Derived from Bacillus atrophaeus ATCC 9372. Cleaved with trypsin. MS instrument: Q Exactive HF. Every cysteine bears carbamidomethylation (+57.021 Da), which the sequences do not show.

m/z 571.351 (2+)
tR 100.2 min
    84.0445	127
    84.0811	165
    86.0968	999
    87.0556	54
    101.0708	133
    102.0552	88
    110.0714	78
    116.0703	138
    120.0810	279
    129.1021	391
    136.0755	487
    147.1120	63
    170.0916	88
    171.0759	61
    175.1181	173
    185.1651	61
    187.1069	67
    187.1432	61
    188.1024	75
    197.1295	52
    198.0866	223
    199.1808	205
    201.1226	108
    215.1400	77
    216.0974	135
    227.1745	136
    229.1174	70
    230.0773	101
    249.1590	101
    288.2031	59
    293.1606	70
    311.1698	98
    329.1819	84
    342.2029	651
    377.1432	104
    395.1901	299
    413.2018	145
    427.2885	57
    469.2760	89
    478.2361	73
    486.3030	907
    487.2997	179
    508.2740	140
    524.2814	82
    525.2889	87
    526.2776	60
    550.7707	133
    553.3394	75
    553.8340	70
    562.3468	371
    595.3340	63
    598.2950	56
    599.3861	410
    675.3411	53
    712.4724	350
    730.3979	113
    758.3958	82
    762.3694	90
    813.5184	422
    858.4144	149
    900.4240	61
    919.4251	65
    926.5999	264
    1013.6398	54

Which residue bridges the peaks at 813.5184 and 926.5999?
Between the peaks lies a gap of 113.0815, matching leucine or isoleucine (L/I), for which the residue mass is 113.0841.

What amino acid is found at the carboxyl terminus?
Residue: arginine (R).

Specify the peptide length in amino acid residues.
10 residues.

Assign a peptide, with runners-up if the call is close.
{"QSLTLIPTLR": "firm, 99%"}

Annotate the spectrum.
84.0445: imm. Q-NH3; 86.0968: imm. L/I; 101.0708: a1; 175.1181: y1; 187.1432: internal-LT-CO; 188.1024: a2; 197.1295: internal-LT-H2O; 198.0866: b2-H2O; 199.1808: internal-LI-CO; 201.1226: internal-SL; 215.1400: internal-LT; 216.0974: b2; 227.1745: internal-LI; 288.2031: y2; 311.1698: b3-H2O; 329.1819: b3; 413.2018: b4-NH3; 469.2760: y4-NH3; 486.3030: y4; 562.3468: precursor-H2O 2+; 599.3861: y5; 712.4724: y6; 813.5184: y7; 926.5999: y8; 1013.6398: y9

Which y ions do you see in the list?
y1, y2, y4, y5, y6, y7, y8 and y9.

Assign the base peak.
m/z 86.0968 corresponds to imm. L/I, i.e. the immonium ion of leucine or isoleucine.

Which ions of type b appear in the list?
b2 and b3.